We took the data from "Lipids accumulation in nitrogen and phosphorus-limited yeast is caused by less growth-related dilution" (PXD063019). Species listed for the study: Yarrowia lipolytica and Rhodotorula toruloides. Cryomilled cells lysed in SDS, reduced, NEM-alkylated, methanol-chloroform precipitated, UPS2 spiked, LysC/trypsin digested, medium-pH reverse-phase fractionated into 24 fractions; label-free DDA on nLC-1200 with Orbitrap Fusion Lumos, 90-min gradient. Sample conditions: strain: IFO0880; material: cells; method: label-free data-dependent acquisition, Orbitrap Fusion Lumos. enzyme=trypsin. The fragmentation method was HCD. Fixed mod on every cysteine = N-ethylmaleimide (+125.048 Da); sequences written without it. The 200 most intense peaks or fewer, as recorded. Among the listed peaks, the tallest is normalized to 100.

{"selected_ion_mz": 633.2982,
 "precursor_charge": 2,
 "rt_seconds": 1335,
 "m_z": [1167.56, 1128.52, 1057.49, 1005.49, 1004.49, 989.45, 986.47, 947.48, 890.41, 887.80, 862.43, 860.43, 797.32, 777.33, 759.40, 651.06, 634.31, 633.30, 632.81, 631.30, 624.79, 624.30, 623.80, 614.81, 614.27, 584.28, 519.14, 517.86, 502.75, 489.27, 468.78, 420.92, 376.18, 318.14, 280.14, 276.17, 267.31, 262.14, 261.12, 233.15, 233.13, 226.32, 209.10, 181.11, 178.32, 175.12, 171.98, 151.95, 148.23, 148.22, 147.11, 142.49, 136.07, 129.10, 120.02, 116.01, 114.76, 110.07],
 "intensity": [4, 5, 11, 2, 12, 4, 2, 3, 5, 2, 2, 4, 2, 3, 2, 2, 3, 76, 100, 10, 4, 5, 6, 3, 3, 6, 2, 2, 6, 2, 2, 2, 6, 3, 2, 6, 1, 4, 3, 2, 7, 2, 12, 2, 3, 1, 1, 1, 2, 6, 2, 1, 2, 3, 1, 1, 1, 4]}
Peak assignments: {"110.07": "Imm-H", "129.10": "y1-H2O", "136.07": "Imm-Y", "147.11": "y1", "181.11": "a2", "209.10": "b2", "262.14": "y2", "280.14": "b3", "376.18": "y3", "489.27": "y4", "614.27": "b6", "624.79": "precursor-NH3²⁺", "777.33": "b7", "890.41": "b8", "986.47": "y8", "1057.49": "y9", "1128.52": "y10"}
Best match: HAAGNYYINDK 99%
Mods: none | Chemical formula: C56H80N16O18 | Monoisotopic mass: 1264.5836 Da | Precursor error: -1.4 ppm | Share of listed intensity explained: 19% | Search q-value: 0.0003 | Order not fixed by the main ion series: G4-Y6